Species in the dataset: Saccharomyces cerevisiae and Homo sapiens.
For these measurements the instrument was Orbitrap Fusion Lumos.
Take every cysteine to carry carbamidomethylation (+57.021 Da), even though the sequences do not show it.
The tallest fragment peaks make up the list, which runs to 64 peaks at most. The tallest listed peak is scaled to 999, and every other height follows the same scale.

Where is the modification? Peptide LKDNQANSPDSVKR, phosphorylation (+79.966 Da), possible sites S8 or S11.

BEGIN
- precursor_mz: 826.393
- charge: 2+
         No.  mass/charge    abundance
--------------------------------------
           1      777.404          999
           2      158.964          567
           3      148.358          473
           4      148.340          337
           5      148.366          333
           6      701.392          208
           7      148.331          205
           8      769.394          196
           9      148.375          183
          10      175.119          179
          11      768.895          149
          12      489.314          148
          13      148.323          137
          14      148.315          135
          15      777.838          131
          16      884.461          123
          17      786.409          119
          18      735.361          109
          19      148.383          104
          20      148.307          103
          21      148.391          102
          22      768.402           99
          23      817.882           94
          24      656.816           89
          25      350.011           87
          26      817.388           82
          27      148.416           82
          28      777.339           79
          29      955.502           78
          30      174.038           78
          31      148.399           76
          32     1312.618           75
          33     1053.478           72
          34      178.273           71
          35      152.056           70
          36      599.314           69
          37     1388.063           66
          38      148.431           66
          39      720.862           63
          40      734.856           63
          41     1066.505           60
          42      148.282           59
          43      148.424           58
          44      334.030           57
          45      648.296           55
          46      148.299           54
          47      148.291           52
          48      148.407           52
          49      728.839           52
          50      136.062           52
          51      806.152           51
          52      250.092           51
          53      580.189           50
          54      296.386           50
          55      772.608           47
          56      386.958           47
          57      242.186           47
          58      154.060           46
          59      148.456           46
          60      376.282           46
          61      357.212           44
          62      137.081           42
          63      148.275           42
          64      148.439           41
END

It is S8, and not S11, that fits y4 at 489.314 and y6 at 701.392. The modified site is S8, giving LKDNQANS[+79.9663]PDSVKR.

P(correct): 99%
Peak annotations:
777.404: p-H3PO4++
701.392: y6
175.119: y1
489.314: y4
884.461: y8-H3PO4
817.882: p-NH3++
656.816: y12-H3PO4++
817.388: p-H2O++
955.502: y9-H3PO4
1312.618: y12-H3PO4
1053.478: y9
599.314: b5
720.862: y13-H3PO4++
648.296: y11++
242.186: b2
357.212: b3